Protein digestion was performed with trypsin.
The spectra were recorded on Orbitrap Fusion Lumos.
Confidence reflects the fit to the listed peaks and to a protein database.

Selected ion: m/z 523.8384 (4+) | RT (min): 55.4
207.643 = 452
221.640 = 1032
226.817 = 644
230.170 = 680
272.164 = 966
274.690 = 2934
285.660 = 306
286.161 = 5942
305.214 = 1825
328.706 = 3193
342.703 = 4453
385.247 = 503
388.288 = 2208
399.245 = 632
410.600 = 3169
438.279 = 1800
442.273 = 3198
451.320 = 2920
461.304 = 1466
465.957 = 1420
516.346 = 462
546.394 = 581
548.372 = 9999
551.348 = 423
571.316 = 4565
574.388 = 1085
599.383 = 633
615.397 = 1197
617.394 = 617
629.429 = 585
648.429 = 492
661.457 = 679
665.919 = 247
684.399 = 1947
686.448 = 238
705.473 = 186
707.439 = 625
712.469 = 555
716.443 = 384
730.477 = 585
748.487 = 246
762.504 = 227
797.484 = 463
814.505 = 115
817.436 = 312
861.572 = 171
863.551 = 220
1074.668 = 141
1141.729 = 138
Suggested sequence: [+304.2071]-HEIIK[+304.2071]TTLPK[+304.2071]
ID confidence: secure, 99%
Formula: C78[13C]21H169N17[15N]6O24
Intensity explained: 71%
Bonds covered: 9 of 9
Observed mass: 2091.324 Da
Order taken from the database: none
Ion assignments: y2 at 548.372 | b2++ at 286.161 | b2 at 571.316 | b3++ at 342.703 | b1 at 442.273 | b5+++ at 410.600 | y2++ at 274.690 | y1 at 451.320 | b3 at 684.399 | whole tag at 305.214 | b5++ at 615.397 | b1++ at 221.640 | y3 at 661.457 | b4++ at 399.245 | b7-H2O++ at 707.439 | IK[+304.2071] internal at 546.394 | y6++ at 648.429 | b4 at 797.484 | b7++ at 716.443 | b6++ at 665.919 | IK[+304.2071]TT internal at 748.487 | y4 at 762.504 | y5 at 863.551